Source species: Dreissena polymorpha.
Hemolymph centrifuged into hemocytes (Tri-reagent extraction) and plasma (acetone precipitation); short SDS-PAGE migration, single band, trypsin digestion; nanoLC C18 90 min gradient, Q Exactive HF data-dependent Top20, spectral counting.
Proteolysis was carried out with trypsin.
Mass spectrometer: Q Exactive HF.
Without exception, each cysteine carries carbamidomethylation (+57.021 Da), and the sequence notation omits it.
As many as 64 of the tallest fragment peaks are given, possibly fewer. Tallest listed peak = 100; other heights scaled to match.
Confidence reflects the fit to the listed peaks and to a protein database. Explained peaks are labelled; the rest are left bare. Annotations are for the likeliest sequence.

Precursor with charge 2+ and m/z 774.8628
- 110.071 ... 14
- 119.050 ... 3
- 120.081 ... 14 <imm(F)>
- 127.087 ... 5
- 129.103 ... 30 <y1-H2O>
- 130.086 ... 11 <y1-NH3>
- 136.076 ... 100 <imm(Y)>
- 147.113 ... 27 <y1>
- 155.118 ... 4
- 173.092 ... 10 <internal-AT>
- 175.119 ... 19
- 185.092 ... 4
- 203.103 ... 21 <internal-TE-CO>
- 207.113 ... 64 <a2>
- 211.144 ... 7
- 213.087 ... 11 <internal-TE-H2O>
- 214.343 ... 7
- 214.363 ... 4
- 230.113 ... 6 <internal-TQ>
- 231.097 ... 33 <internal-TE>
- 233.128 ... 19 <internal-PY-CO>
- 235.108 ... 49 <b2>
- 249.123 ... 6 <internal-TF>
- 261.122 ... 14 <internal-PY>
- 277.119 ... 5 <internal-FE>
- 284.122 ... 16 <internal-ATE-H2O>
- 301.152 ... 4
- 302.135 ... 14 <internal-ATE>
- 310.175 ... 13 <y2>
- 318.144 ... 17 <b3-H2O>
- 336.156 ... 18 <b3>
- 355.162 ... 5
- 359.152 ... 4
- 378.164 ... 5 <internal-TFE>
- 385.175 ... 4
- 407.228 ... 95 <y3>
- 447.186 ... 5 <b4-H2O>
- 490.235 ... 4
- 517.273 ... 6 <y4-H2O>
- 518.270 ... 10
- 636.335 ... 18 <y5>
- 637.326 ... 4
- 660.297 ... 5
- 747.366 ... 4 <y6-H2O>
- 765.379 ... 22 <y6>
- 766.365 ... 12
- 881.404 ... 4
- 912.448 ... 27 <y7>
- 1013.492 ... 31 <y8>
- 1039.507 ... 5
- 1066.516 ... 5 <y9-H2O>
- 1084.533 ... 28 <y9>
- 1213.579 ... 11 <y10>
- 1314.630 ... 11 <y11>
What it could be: {"YATEATFETQPYK": "99%"}
Modified residues: none; Molecular formula: C71H101N15O24; Calculated monoisotopic mass: 1547.7144 Da; Matched intensity: 86%; Bond coverage: 10 of 12; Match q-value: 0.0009; Taxon: Dreissena polymorpha; Neutral mass: 1547.711 Da; Cleavage: one end was not made by the enzyme; Order not fixed by the main ion series: Y1-A2, T9-Q10